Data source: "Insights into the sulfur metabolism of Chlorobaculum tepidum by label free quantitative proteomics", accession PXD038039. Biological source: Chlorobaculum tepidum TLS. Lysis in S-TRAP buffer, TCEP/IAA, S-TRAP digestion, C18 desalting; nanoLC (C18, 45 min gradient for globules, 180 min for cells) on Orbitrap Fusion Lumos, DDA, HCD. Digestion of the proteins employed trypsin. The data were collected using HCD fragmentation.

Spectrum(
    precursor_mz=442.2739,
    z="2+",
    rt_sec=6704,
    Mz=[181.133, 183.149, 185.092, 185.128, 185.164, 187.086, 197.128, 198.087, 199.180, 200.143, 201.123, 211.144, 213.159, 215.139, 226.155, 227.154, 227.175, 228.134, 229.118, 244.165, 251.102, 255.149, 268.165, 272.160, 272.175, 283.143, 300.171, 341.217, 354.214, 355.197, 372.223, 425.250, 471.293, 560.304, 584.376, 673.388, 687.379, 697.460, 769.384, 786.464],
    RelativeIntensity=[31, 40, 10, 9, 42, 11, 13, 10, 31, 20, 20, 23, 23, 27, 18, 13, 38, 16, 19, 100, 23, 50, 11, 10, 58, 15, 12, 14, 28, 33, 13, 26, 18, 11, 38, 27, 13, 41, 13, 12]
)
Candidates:
1. WLLVQPK, 99%
Chemical formula: C44H70N10O9
Precursor mass error: +0.6 ppm
Matched intensity: 38%
Bonds covered: 5 of 6
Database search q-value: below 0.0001
Protein match: Bacteriochlorophyllide d C-12(1)-methyltransferase (bchR, Q8KCU0)
Observed mass: 882.533 Da
Explained peaks:
mz,ion
244.165,y2
272.175,a2
697.460,y6
584.376,y5
355.197,y3-NH3
354.214,y3-H2O
471.293,y4
226.155,y2-H2O
341.217,LVQ internal
372.223,y3
300.171,b2